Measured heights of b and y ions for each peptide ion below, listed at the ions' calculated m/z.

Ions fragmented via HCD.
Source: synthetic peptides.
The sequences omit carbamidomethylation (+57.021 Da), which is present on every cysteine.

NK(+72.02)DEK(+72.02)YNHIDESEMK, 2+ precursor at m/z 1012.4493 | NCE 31
BEGIN PEAKS
147.113 38 [y1]
278.153 37 [y2]
315.166 100 [b2]
426.194 4 [y7^2]
430.193 39 [b3]
494.228 38 [y4]
559.236 18 [b4]
623.271 16 [y5]
738.297 32 [y6]
759.352 7 [b5]
797.856 21 [y12^2]
809.355 20 [b12^2]
851.382 7 [y7]
855.370 12 [y13^2]
922.415 4 [b6]
955.428 20 [y14^2]
988.440 28 [y8]
1102.483 28 [y9]
1265.547 5 [y10]
1286.601 12 [b9]
1401.628 5 [b10]
1465.663 3 [y11]
1530.671 21 [b11]
1617.703 6 [b12]
1709.732 9 [y13]
1746.745 3 [b13]
END PEAKS

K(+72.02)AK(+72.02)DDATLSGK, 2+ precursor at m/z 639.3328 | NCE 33
BEGIN PEAKS
147.113 15 [y1]
204.134 28 [y2]
272.160 38 [b2]
291.166 59 [y3]
346.185 1 [y7^2]
387.187 5 [b6^2]
404.250 23 [y4]
437.711 2 [b7^2]
472.277 42 [b3]
503.756 7 [y9^2]
505.298 18 [y5]
537.769 1 [b9^2]
539.275 3 [y10^2]
576.335 20 [y6]
587.304 8 [b4]
691.362 25 [y7]
702.330 5 [b5]
773.368 4 [b6]
806.389 66 [y8]
874.415 7 [b7]
987.499 1 [b8]
1006.505 100 [y9]
1074.531 1 [b9]
1077.542 66 [y10]
END PEAKS

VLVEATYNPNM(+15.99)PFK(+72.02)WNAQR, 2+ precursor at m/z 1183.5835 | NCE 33
BEGIN PEAKS
175.119 19 [y1]
213.160 46 [b2]
303.178 8 [y2]
312.228 12 [b3]
374.215 13 [y3]
441.271 11 [b4]
488.258 28 [y4]
512.308 6 [b5]
674.337 38 [y5]
738.856 13 [y11^2]
874.453 23 [y6]
1021.521 8 [y7]
1118.574 100 [y8]
1265.609 9 [y9]
1476.705 41 [y11]
1590.748 13 [y12]
1753.812 4 [y13]
END PEAKS

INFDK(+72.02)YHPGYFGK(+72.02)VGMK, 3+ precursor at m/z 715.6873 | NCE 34
BEGIN PEAKS
147.113 26 [y1]
228.134 36 [b2]
278.153 9 [y2]
335.175 25 [y3]
434.243 17 [y4]
578.297 5 [y10^2]
634.359 3 [y5]
646.826 7 [y11^2]
691.381 11 [y6]
828.416 11 [y13^2]
838.449 13 [y7]
885.930 12 [y14^2]
959.464 13 [y15^2]
1001.512 5 [y8]
1016.485 13 [y16^2]
1058.534 13 [y9]
1155.587 100 [y10]
1292.646 12 [y11]
1455.709 5 [y12]
END PEAKS

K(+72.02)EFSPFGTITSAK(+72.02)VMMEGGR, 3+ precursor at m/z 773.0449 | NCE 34
BEGIN PEAKS
175.119 33 [y1]
289.162 32 [y3]
330.166 20 [b2]
418.204 31 [y4]
433.208 6 [b7^2]
477.234 16 [b3]
490.239 14 [y8^2]
549.245 47 [y5]
564.266 15 [b4]
590.798 5 [b10^2]
661.319 10 [b5]
680.285 100 [y6]
779.354 85 [y7]
808.388 6 [b6]
950.465 7 [b16^2]
966.457 19 [b8]
979.470 59 [y8]
1050.507 33 [y9]
1137.539 56 [y10]
1238.587 48 [y11]
END PEAKS

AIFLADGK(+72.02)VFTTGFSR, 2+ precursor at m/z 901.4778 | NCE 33
BEGIN PEAKS
175.119 20 [y1]
185.128 60 [b2]
262.151 9 [y2]
332.197 84 [b3]
409.219 3 [y3]
445.281 10 [b4]
466.241 18 [y4]
516.318 5 [b5]
567.289 20 [y5]
668.336 34 [y6]
815.405 70 [y7]
888.483 4 [b8]
914.473 71 [y8]
1114.589 18 [y9]
1171.611 82 [y10]
1286.638 100 [y11]
1357.675 91 [y12]
1470.759 25 [y13]
1540.805 7 [b14]
1617.827 11 [y14]
END PEAKS

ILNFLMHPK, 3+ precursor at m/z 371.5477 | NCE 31
BEGIN PEAKS
147.113 41 [y1]
191.116 1 [y3^2]
227.175 36 [b2]
244.166 85 [y2]
256.636 4 [y4^2]
313.178 6 [y5^2]
341.218 32 [b3]
381.224 29 [y3]
386.712 11 [y6^2]
443.734 6 [y7^2]
488.287 4 [b4]
500.276 19 [y8^2]
512.265 100 [y4]
625.349 76 [y5]
772.417 63 [y6]
886.460 13 [y7]
END PEAKS

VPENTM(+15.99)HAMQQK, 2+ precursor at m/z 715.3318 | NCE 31
BEGIN PEAKS
147.113 18 [y1]
197.128 19 [b2]
275.171 15 [y2]
326.171 9 [b3]
403.230 9 [y3]
413.182 1 [b7^2]
440.214 7 [b4]
445.205 2 [y7^2]
448.700 1 [b8^2]
495.728 4 [y8^2]
514.220 1 [b9^2]
534.270 8 [y4]
541.262 6 [b5]
552.750 14 [y9^2]
578.250 5 [b10^2]
605.308 9 [y5]
617.271 8 [y10^2]
642.279 6 [b11^2]
665.798 100 [y11^2]
742.366 9 [y6]
825.356 3 [b7]
889.402 9 [y7]
896.393 2 [b8]
990.450 11 [y8]
1027.434 5 [b9]
1104.492 15 [y9]
1155.492 6 [b10]
1233.535 11 [y10]
1283.551 1 [b11]
1330.588 1 [y11]
END PEAKS

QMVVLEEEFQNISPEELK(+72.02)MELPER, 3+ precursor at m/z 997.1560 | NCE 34
BEGIN PEAKS
175.119 37 [y1]
260.106 19 [b2]
304.162 7 [y2]
359.175 30 [b3]
401.214 100 [y3]
458.243 16 [b4]
487.752 2 [y7^2]
514.298 50 [y4]
571.327 8 [b5]
643.341 29 [y5]
700.370 10 [b6]
721.863 12 [y11^2]
765.379 2 [y12^2]
774.381 55 [y6]
829.412 10 [b7]
958.455 23 [b8]
974.498 44 [y7]
1087.582 26 [y8]
1105.523 8 [b9]
1216.624 23 [y9]
1233.582 6 [b10]
1345.667 13 [y10]
1347.625 7 [b11]
1442.720 100 [y11]
1460.709 4 [b12]
1529.752 76 [y12]
1547.741 3 [b13]
1642.836 7 [y13]
1756.879 6 [y14]
END PEAKS